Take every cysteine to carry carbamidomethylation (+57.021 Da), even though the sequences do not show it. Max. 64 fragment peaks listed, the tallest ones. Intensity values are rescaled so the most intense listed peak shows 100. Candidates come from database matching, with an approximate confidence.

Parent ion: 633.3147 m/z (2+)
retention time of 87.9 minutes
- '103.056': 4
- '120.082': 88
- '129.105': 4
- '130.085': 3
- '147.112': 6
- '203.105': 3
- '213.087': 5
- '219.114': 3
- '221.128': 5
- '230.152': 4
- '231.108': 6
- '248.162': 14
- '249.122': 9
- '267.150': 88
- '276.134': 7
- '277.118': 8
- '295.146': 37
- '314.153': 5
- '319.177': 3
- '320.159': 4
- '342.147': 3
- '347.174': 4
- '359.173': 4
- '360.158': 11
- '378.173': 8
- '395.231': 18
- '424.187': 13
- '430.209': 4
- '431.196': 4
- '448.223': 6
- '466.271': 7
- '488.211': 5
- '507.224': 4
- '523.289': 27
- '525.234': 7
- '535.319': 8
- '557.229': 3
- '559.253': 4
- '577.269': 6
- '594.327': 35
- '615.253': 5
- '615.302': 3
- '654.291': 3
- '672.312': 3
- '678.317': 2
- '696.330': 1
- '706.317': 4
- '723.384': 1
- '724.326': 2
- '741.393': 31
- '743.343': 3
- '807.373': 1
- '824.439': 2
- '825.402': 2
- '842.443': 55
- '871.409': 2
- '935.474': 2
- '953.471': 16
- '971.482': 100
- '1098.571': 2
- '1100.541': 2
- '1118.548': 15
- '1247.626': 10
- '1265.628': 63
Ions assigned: {"y9": 971.482, "a2": 267.150, "imm(F)": 120.082, "precursor": 1265.628, "y8": 842.443, "b2": 295.146, "y6": 594.327, "y7": 741.393, "y5": 523.289, "y3": 395.231, "y9-H2O": 953.471, "y10": 1118.548, "y2": 248.162, "b3": 424.187, "internal TF": 249.122, "internal FE": 277.118, "y4": 466.271, "internal FAG": 276.134, "b4": 525.234, "y1": 147.112, "internal TF-CO": 221.128, "b4-H2O": 507.224, "internal FAGA": 347.174, "y2-H2O": 230.152, "b6": 743.343, "internal FA": 219.114, "b5-H2O": 654.291, "y1-NH3": 130.085, "b5": 672.312, "y8-NH3": 825.402, "y10-H2O": 1100.541, "y8-H2O": 824.439, "b8": 871.409, "y7-H2O": 723.384}
Candidates, best first:
#1 FFETFAGAFTK | 99%
Molecular formula: C63H84N12O16 | Monoisotopic mass: 1264.6128 Da | Precursor mass error: +1.6 ppm | Intensity explained: 84% | Bonds covered: 10 of 10 | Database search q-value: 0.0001 | Precursor neutral mass: 1264.615 Da | Order not shown by the fragments: none

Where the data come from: The sample: organism: Physcomitrella patens. The sample was digested using trypsin. Spectra from TripleTOF 5600.